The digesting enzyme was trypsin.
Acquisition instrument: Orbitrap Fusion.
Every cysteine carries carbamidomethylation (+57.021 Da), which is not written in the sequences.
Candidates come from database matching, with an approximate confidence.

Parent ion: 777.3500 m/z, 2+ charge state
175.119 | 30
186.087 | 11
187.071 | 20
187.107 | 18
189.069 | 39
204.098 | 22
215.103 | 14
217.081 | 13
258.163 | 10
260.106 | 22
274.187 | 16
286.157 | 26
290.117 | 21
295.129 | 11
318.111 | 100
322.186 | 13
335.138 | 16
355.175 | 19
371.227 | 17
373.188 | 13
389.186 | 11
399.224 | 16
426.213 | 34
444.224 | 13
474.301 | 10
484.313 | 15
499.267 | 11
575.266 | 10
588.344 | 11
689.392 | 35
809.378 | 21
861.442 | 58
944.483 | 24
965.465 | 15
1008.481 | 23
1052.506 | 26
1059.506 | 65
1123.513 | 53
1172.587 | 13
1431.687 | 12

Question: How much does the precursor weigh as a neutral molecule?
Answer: Using (m/z − 1.00728) × 2, the mass is 1552.685 Da.

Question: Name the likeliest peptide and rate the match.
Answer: MGEIDM(+15.99)GDTNSIVR (confidence 0.99)

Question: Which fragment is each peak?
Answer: 318.11: b3+, 1059.51: y10-CH4SO+, 861.44: y8+, 1123.51: y10+, 189.07: b2+, 689.39: y6+, 175.12: y1+, 944.48: y9-CH4SO+, 1008.48: y9+, 290.12: a3+, 187.07: int. GE, 274.19: y2+, 217.08: int. DT, 1172.59: y11-CH4SO+, 588.34: y5+, 474.30: y4+

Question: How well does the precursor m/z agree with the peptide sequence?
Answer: Using the theoretical m/z of 777.3503, one obtains an error of -0.4 ppm.

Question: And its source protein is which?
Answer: Tellurite resistance protein (SPO2986, Q5LP64, Ruegeria pomeroyi), residues 49 to 62.

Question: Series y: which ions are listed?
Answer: y1, y2, y4, y5, y6, y8, y9 and y10.

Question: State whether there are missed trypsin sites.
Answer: No.